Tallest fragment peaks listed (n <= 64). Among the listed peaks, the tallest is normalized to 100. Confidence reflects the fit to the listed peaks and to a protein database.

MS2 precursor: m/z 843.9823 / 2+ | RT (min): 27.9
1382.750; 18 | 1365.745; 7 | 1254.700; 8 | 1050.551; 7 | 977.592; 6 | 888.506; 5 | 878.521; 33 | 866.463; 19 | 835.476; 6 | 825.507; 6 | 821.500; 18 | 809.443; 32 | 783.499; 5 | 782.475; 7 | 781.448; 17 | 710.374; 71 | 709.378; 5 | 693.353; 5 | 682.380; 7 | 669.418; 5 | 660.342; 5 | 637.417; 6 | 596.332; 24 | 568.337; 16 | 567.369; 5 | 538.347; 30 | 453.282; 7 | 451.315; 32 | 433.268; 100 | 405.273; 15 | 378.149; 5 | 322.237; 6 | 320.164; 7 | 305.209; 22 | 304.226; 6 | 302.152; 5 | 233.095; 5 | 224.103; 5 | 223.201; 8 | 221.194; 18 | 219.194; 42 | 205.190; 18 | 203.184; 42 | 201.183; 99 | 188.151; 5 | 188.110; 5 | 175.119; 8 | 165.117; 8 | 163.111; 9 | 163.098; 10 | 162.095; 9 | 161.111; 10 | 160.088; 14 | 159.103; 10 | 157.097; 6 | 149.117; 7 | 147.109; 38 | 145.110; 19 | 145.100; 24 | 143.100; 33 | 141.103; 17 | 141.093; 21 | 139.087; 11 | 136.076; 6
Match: (itraq8)-QYNVGPSVSK(itraq8)
Match confidence: 99%
PTMs: an iTRAQ 8-plex tag on the N-terminus and an iTRAQ 8-plex tag on K10
Chemical formula: C61[13C]14H123N19[15N]2O22
Error: -3.6 ppm
Share of listed intensity explained: 45%
Cleavages seen: 8 of 9
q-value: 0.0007
Organism: Homo sapiens
Observed mass: 1685.950 Da
Fragment matches: b1 at 433.268, b3 at 710.374, y6 at 878.521, b4 at 809.443, y1 at 451.315, y2 at 538.347, b2 at 596.332, whole tag at 305.209, b5 at 866.463, y5 at 821.500, a4 at 781.448, a2 at 568.337, a1 at 405.273, y9 at 1254.700, a3 at 682.380, b7 at 1050.551, precursor-17^2 at 835.476, int(VG) at 157.097, y3 at 637.417, imm Y at 136.076, y7 at 977.592, b3-17 at 693.353

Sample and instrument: Sample from Homo sapiens. Recorded for this sample: material: uterosacral ligament connective tissue. Digestion protease: trypsin. The measurements were made on Q Exactive.